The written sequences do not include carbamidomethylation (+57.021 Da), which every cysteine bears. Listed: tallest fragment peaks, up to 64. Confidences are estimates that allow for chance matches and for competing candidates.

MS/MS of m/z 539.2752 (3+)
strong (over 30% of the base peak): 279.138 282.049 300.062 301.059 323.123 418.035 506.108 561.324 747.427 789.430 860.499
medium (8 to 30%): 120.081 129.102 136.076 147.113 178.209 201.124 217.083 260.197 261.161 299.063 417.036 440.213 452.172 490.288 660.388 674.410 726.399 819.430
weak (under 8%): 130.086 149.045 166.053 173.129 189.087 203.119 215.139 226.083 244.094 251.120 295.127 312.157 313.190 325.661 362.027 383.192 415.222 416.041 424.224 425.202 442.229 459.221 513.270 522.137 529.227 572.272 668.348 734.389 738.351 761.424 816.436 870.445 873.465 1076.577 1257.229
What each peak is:
147.113 y1 +K
260.197 y2 +L
490.288 y4 +TE
561.324 y5 +A
674.410 y6 +L
789.430 y7 +D
313.190 b3 +QAL
442.229 b4 +E
513.270 b5 +A
129.102 y1-H2O
130.086 y1-NH3
424.224 b4-H2O
425.202 b4-NH3
738.351 b7-H2O
415.222 LATE internal
Sequences that fit: {"QALEAENADLATELK": "high"}
PTMs: none | Monoisotopic mass: 1614.8101 Da | Share of listed intensity explained: 23% | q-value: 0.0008

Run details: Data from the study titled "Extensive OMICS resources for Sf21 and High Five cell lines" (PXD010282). Species listed for the study: Spodoptera frugiperda and Trichoplusia ni. Sample details: strain: High Five; material: cells; extract: tryptic peptides, high pH reversed-phase prefractionated; method: MaxQuant Andromeda peak list, HCD FTMS. Peptides were generated by digestion with trypsin. Processing: isotope clusters collapsed and converted to charge 1; other peaks left as measured.